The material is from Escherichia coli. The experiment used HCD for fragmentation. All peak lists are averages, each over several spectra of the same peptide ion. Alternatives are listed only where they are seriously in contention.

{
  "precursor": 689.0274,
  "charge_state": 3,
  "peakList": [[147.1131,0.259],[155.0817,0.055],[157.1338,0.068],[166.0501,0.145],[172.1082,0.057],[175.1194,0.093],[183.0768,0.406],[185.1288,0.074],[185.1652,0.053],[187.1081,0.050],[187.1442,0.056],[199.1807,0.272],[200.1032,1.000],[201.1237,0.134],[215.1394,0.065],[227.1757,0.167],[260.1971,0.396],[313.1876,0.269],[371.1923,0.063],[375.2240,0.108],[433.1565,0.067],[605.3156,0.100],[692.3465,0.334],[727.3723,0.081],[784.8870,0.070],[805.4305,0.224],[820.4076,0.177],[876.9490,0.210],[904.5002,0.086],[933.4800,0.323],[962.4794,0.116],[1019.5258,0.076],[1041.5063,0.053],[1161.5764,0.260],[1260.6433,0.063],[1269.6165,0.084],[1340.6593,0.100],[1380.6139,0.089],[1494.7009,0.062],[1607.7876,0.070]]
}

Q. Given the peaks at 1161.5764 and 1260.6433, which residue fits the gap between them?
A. Gap 99.0669: valine (V), residue mass 99.0684.

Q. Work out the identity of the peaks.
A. 147.1131 -> y_1; 260.1971 -> y_2; 375.2240 -> y_3; 605.3156 -> y_5; 692.3465 -> y_6; 805.4305 -> y_7; 904.5002 -> y_8; 1019.5258 -> y_9; 1269.6165 -> y_11; 1340.6593 -> y_12; 727.3723 -> y_13^2+; 784.8870 -> y_14^2+; 820.4076 -> y_15^2+; 876.9490 -> y_16^2+; 200.1032 -> b_2; 313.1876 -> b_3; 1161.5764 -> b_11; 1260.6433 -> b_12; 183.0768 -> b_2-NH3; 172.1082 -> a_2; 157.1338 -> int LA-CO; 185.1288 -> int LA; 199.1807 -> int LL-CO; 201.1237 -> int LS; 227.1757 -> int LL; 371.1923 -> int ADLA; 433.1565 -> int STED

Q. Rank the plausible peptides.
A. AQLLADLADLDVLSTEDLK + a sodium ion in place of a proton (+21.982 Da) (site open)
Confidence in the match: 0.99
Competing matches: none found